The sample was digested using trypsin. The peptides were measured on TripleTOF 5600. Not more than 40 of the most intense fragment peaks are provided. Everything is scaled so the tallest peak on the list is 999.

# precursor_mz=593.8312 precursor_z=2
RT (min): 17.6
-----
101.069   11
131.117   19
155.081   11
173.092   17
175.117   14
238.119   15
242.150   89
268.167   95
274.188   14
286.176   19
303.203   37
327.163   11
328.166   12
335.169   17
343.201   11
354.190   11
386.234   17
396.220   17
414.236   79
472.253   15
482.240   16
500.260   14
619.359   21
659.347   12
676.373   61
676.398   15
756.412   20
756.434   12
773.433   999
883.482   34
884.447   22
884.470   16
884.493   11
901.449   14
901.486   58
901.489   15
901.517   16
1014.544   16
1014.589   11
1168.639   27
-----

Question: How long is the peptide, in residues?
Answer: Peptide length = 11 residues.

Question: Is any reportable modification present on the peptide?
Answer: No reportable modification.

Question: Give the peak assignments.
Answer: 155.081 is b2-H2O+; 173.092 is b2+; 175.117 is y1+; 242.150 is internal-LQ; 268.167 is b3-H2O+; 274.188 is y2+; 286.176 is b3+; 396.220 is b4-H2O+; 414.236 is b4+; 619.359 is y5+; 659.347 is y6-NH3+; 676.373 is y6+; 756.412 is y7-NH3+; 773.433 is y7+; 883.482 is y8-H2O+; 884.470 is y8-NH3+; 901.489 is y8+

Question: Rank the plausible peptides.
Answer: ATLQPGPTFVR (prob. 99%)